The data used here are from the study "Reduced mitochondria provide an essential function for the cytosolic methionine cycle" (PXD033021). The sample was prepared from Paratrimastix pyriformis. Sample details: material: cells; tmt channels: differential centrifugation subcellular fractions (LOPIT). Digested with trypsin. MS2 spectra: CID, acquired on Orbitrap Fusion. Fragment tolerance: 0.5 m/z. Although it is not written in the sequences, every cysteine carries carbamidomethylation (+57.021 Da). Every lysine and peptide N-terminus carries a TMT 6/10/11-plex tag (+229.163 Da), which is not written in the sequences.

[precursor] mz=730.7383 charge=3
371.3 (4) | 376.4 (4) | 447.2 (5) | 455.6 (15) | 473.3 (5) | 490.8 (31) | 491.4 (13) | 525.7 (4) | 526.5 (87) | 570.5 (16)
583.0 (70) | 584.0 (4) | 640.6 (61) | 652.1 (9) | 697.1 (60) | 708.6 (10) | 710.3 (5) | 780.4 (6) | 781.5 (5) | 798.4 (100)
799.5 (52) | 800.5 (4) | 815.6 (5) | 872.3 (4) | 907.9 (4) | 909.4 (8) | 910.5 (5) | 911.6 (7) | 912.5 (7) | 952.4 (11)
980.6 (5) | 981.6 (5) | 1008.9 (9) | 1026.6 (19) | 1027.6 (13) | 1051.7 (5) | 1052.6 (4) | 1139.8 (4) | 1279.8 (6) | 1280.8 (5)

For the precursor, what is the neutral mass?
2189.193 Da, found by subtracting 1.00728 from the m/z and multiplying the difference by 3.

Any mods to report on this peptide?
No reportable modification.

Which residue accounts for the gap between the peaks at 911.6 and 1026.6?
Subtraction gives 115.0, which matches the residue mass of aspartate (D) (115.0).

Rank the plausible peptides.
#1 NPEPLEAALDLPDLNAIR, confident, 99%

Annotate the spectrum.
473.3	y(4)
798.4	y(7)
911.6	y(8)
1026.6	y(9)
1139.8	y(10)
909.4	b(6)
980.6	b(7)
490.8	b(7)^2
1051.7	b(8)
526.5	b(8)^2
583.0	b(9)^2
1279.8	b(10)
640.6	b(10)^2
697.1	b(11)^2
1008.9	b(17)^2
570.5	y(10)^2 or b(3)
952.4	b(16)^2 or a(7)
799.5	y(7) isotope
910.5	b(6) isotope
1027.6	y(9) isotope
1052.6	b(8) isotope
1280.8	b(10) isotope

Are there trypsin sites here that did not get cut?
None.

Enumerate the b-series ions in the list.
b6, b7, b8, b9, b10, b11 and b17.